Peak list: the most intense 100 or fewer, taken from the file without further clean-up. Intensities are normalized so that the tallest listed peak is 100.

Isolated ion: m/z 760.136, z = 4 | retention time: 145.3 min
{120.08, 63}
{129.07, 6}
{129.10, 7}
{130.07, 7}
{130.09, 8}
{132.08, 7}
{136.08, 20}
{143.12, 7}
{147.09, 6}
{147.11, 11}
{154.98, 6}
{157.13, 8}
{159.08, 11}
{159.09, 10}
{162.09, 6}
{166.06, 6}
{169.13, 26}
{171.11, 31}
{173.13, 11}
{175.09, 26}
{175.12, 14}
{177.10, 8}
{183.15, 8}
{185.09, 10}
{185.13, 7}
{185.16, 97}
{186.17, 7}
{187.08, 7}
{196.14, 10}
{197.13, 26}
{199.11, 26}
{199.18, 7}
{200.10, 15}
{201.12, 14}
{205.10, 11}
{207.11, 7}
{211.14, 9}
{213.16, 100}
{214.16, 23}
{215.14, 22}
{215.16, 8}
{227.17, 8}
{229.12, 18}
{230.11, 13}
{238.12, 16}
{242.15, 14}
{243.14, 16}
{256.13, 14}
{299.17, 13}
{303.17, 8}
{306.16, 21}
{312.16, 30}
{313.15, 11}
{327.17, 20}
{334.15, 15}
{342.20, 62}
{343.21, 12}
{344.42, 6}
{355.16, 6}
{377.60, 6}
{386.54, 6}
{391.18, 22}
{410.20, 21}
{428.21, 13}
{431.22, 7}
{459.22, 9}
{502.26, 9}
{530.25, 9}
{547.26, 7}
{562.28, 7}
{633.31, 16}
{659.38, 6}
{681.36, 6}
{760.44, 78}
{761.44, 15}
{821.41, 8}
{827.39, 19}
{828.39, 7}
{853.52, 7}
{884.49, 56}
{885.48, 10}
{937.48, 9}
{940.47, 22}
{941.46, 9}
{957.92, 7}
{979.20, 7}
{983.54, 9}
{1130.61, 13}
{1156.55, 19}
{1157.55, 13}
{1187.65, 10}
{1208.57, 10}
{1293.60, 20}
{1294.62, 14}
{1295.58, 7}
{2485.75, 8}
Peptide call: IVELPTGATPVDFAYAVHTDIGHAC[Carbamidomethyl]VGAR, fairly confident
Modified residues: carbamidomethylation on C25
Theoretical neutral mass: 3036.5127 Da
Cleavages seen: 10 of 28
Observed mass: 3036.515 Da
Peaks accounted for: 175.12 y1, 303.17 y3, 562.28 y5, 633.31 y6, 827.39 y8, 940.47 y9, 1156.55 y11, 1293.60 y12, 213.16 b2, 342.20 b3, 185.16 a2, 230.11 internal TGA, 238.12 internal PTG-H2O, 256.13 internal PTG, 312.16 internal PVD, 327.17 internal PTGA, 428.21 internal PTGAT, 459.22 internal PVDF, 120.08 imm F, 136.08 imm Y, 186.17 a2 isotope, 343.21 b3 isotope, 828.39 y8 isotope, 1157.55 y11 isotope

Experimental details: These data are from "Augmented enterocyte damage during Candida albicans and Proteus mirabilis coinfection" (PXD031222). The study covers Candida albicans and Proteus mirabilis HI4320. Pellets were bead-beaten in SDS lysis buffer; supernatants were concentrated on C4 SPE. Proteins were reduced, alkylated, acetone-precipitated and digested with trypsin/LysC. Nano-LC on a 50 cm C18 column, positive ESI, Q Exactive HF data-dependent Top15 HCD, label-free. Cleavage enzyme: trypsin. The data come from Q Exactive HF.